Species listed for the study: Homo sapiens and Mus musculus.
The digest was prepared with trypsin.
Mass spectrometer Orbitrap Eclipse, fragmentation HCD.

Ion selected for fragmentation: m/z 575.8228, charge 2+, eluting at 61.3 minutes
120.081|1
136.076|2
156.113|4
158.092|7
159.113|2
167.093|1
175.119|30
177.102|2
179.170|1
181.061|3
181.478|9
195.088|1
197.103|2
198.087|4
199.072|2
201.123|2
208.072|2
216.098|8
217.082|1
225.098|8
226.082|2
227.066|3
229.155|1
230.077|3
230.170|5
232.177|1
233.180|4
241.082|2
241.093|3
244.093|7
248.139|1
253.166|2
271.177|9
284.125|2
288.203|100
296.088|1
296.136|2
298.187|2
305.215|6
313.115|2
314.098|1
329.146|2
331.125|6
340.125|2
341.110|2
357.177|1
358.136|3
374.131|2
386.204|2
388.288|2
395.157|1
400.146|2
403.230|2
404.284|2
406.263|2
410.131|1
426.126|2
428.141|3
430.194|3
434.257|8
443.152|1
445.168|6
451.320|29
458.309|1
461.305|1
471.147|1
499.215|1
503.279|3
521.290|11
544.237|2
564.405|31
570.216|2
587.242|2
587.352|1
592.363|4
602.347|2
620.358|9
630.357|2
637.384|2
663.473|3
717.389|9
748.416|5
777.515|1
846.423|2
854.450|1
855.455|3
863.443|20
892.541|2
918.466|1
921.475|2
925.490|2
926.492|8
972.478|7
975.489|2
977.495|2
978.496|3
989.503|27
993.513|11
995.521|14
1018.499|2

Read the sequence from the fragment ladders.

The precursor sits at m/z 575.8228 with charge 2+, so the neutral mass is 1149.631 Da.

Reading from the C-terminal end, the y series starts at water plus a proton (19.018):
y1 175.119: +156.101 = R
y2 288.203: +113.084 = L/I
y3 403.230: +115.027 = D
y5 630.357: +227.127 = a gap that may be A + R, or L/I + N, or Q + V (this step gives no order)
y6 717.389: +87.032 = S
Difference between MH+ and the last y ion: 433.25 = E with the terminal +304.21

Here is the b series, read from the N-terminus and starting from a proton (1.007):
b1 434.257: +433.250 = E with the terminal +304.21
b2 521.290: +87.033 = S
b3 620.358: +99.068 = V
b4 748.416: +128.058 = Q
b5 863.443: +115.027 = D
From the last b ion to the whole peptide (MH+, less water): 269.18 = a gap that may be L/I + R (this step gives no order)

We match the spectrum to (tmtpro)-ESVQDLR, calculated mass 1149.631 Da. The masses do not tell L from I, so that choice is not read from the ladders.

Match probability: 98%
Peaks accounted for:
  158.092 y(1)-NH3
  175.119 y(1)
  216.098 int. QD-CO
  244.093 int. QD
  271.177 y(2)-NH3
  288.203 y(2)
  305.215 tag ion
  357.177 int. QDL
  386.204 y(3)-NH3
  403.230 y(3)
  406.263 a(1)
  430.194 int. SVQD
  434.257 b(1)
  503.279 b(2)-H2O
  521.290 b(2)
  592.363 a(3)
  602.347 b(3)-H2O
  620.358 b(3)
  630.357 y(5)
  717.389 y(6)
  748.416 b(4)
  846.423 b(5)-NH3
  863.443 b(5)